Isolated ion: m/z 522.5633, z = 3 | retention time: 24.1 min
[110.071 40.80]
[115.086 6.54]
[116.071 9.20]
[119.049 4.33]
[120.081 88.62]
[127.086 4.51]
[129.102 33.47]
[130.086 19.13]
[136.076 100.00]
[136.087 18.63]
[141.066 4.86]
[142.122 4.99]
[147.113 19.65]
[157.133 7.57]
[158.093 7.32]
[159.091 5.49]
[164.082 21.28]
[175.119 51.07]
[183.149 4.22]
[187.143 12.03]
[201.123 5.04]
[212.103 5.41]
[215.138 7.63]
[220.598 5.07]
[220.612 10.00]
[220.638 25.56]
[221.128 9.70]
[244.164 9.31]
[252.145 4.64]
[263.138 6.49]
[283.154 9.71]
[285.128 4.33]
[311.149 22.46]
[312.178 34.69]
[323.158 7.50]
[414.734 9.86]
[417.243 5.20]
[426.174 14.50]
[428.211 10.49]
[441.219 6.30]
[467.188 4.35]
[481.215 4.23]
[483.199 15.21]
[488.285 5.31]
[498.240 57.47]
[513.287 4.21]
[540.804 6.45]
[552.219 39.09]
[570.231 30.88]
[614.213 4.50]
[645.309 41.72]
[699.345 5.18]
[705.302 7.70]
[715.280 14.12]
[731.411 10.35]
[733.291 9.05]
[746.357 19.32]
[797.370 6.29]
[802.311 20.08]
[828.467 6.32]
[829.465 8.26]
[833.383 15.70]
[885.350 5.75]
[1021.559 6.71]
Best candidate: (+26.02)-HFDGSYSTFGEHR
Chance of being right: 85%
PTMs: an acetaldehyde adduct on the N-terminus
Calculated monoisotopic mass: 1564.6695 Da
Mass error: -0.9 ppm
Share of listed intensity explained: 68%
Backbone bonds with an ion: 12 of 12
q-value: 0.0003
Protein match: Alpha-2-macroglobulin (A2M, Q7SIH1)
Position in protein: 1057-1069
Organism: Bos taurus
Measured neutral mass: 1564.668 Da
Peak identities:
110.071 → Imm-H
120.081 → Imm-F
136.076 → Imm-Y
136.087 → a1
158.093 → y1-NH3
164.082 → b1
175.119 → y1
283.154 → a2
311.149 → b2
312.178 → y2
323.158 → y5²⁺
426.174 → b3
441.219 → y3
481.215 → y4-NH3
483.199 → b4
498.240 → y4
552.219 → b5-H2O
570.231 → b5
645.309 → y5
705.302 → a6
715.280 → b6-H2O
733.291 → b6
746.357 → y6
802.311 → b7-H2O
833.383 → y7

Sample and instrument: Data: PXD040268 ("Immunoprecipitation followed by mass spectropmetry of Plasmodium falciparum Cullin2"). The sample was prepared from Plasmodium falciparum 3D7. Digestion enzyme: trypsin. MS2 spectra: HCD, acquired on Q Exactive HF.